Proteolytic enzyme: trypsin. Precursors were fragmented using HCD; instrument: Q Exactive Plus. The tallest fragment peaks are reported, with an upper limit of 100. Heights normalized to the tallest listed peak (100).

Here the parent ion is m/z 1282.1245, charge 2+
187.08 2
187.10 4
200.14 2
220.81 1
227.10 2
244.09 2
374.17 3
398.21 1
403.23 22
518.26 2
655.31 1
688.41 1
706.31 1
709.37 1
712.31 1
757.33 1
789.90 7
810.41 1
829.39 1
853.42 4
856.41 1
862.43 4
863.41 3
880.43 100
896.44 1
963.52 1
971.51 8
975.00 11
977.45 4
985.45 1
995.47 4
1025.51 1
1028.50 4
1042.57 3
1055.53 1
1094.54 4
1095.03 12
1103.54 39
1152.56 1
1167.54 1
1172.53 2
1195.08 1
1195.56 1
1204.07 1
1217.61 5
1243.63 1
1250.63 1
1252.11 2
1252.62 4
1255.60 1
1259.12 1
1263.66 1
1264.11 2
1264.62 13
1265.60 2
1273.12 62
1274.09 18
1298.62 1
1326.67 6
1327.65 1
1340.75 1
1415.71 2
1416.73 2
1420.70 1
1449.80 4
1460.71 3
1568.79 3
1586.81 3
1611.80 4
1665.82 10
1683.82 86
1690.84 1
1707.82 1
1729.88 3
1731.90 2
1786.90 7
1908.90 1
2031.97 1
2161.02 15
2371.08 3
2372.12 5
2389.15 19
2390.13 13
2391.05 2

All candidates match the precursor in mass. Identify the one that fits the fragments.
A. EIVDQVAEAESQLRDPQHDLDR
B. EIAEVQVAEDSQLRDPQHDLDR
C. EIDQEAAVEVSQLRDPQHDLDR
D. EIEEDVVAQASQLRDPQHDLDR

C.

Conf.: 99%
Fragment matches: 403.23 is y3 +LDR, 518.26 is y4 +D, 655.31 is y5 +H, 880.43 is y7 +PQ, 995.47 is y8 +D, 789.90 is y13²⁺, 1707.82 is y14 +E, 975.00 is y17²⁺ +AAV, 1103.54 is y19²⁺ +QE, 1217.61 is y21²⁺ +ID, 757.33 is b7, 856.41 is b8 +V, 985.45 is b9 +E, 1568.79 is b14, 1683.82 is b15 +D, 1908.90 is b17 +PQ, 2161.02 is b19 +HD, 2389.15 is b21 +LD, 1195.08 is b21²⁺, 862.43 is y7-H2O, 863.41 is y7-NH3, 977.45 is y8-H2O, 1690.84 is y14-NH3, 1094.54 is y19-H2O²⁺, 1095.03 is y19-NH3²⁺, 1152.56 is y20-NH3²⁺, 1665.82 is b15-H2O, 2371.08 is b21-H2O, 2372.12 is b21-NH3, 1273.12 is precursor-H2O²⁺, 244.09 is int DQ, 706.31 is int PQHDLD